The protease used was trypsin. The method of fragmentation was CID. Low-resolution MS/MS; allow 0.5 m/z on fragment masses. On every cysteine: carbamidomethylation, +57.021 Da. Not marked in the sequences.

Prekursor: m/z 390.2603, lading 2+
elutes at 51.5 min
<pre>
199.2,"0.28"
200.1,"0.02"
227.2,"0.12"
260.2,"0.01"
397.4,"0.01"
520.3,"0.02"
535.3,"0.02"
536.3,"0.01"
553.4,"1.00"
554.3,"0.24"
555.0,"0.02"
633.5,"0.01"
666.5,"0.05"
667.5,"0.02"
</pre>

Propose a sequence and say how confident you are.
{"LIGVHLK": "99%"}

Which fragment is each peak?
y2+ 260.2 | y3+ 397.4 | y5+ 553.4 | y6+ 666.5 | b2+ 227.2 | b5+ 520.3 | b6+ 633.5 | y5-H2O+ 535.3 | a2+ 199.2 | y5+ iso1 554.3 | y6+ iso1 667.5